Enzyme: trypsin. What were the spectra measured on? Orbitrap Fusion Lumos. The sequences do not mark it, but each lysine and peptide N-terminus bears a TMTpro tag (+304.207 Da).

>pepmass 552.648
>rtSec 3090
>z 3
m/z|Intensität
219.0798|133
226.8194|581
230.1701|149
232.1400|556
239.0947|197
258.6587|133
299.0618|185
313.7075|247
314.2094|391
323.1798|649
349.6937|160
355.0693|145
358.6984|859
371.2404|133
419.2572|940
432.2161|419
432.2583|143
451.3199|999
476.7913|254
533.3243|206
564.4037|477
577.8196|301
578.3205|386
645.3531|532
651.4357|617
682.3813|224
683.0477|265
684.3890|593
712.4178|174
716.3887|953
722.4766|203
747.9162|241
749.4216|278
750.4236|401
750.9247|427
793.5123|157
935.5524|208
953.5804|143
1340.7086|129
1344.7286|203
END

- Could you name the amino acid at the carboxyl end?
  K (lysine).

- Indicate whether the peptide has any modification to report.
  Yes. Mods: oxidation on M5.

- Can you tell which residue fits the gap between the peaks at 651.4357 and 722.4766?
  The two peaks differ by 71.0409; this matches alanine (A), residue mass 71.0371.

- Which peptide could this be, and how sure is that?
    NPEAM(+15.99)AASLK: near certain, 99%

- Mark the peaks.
  419.2572 (b1) | 451.3199 (y1) | 564.4037 (y2) | 645.3531 (b3) | 651.4357 (y3) | 716.3887 (b4) | 722.4766 (y4) | 793.5123 (y5)

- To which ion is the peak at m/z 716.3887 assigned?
  The peak at m/z 716.3887 is assigned to b4, which represents the first 4 residues (NPEA), charge 1+.

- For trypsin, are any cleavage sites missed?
  It has none.

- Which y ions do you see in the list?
  y1, y2, y3, y4 and y5.

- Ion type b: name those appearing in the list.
  b1, b3 and b4.